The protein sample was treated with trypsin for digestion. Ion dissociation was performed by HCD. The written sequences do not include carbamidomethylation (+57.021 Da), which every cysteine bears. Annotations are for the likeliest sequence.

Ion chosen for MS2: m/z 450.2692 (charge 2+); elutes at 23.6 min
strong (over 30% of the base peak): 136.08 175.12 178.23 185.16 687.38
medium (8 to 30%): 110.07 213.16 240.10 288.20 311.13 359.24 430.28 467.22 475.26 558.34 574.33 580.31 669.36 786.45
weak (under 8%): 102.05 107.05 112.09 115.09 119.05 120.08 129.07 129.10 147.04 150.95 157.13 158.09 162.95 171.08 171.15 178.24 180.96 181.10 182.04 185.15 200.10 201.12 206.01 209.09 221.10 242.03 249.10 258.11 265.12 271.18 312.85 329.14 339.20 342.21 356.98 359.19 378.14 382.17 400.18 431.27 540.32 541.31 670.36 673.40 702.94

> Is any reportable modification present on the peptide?
None.

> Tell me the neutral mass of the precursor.
898.524 Da, obtained as 2 × (m/z − 1.00728).

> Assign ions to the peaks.
175.12 [y1+ +R], 288.20 [y2+ +I], 359.24 [y3+ +A], 430.28 [y4+ +A], 558.34 [y5+ +Q], 687.38 [y6+ +E], 786.45 [y7+ +V], 213.16 [b2+ +IV], 158.09 [y1-NH3+], 271.18 [y2-NH3+], 342.21 [y3-NH3+], 541.31 [y5-NH3+], 669.36 [y6-H2O+], 670.36 [y6-NH3+], 185.16 [a2+], 200.10 [int. QA], 240.10 [int. EQ-H2O], 258.11 [int. EQ], 311.13 [int. EQA-H2O], 329.14 [int. EQA], 400.18 [int. EQAA], 102.05 [immonium E], 112.09 [immonium R-NH3]

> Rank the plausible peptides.
IVEQAAIR
How sure: 99%